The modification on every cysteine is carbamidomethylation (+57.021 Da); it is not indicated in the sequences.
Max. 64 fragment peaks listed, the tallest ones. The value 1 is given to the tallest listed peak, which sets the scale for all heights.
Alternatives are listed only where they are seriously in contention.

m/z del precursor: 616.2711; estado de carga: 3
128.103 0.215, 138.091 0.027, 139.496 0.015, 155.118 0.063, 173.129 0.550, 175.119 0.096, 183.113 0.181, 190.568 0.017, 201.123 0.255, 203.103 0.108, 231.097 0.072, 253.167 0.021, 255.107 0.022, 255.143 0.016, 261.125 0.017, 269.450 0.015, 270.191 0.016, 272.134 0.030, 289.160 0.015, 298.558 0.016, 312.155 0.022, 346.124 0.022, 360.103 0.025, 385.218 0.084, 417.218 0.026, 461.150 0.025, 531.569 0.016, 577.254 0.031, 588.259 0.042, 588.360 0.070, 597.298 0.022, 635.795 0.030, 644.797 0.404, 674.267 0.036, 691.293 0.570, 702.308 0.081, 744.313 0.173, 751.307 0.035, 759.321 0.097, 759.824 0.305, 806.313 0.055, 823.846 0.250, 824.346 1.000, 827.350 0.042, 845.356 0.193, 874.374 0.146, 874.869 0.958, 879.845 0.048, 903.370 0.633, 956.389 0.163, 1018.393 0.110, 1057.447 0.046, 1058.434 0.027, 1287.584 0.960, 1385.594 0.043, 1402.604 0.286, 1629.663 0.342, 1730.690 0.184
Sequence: VTEDDIRDPDNCQNR, probability 0.99
PTMs: only the fixed ones | Calculated monoisotopic mass: 1845.7912 Da | Error: +0.2 ppm | Explained intensity: 57% | Protein: SCD domain-containing protein (SMACR_03947, A0A8S8ZYE5) | Position in protein: 216-230 | Species: Sordaria macrospora | Measured neutral mass: 1845.791 Da
Annotation: 173.129 a2 | 175.119 y1 | 183.113 b2-18 | 201.123 b2 | 203.103 int. TE-28 | 231.097 int. TE | 270.191 int. IR | 272.134 y2-17 | 289.160 y2 | 312.155 b3-18 | 346.124 int. TED | 360.103 int. EDD | 385.218 int. DIR | 417.218 y3 | 461.150 int. TEDD | 577.254 y4 | 635.795 y10-17^2 | 674.267 y5-17 | 691.293 y5 | 759.321 y12^2 | 806.313 y6 | 823.846 y13^2 | 874.374 y14^2 | 903.370 y7 | 1018.393 y8 | 1287.584 y10 | 1385.594 y11-17 | 1402.604 y11 | 1629.663 y13-17 | 1730.690 y14-17

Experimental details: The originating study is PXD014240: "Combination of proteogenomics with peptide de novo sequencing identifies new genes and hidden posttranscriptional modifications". Sample origin: Sordaria macrospora. The sample: strain: R19027 (wild type); genotype: wild type; genome: PRJNA391581; material: mycelium; time: 7 days; medium: BMM liquid medium; method: trypsin digestion, pH 8. For digestion, trypsin was used.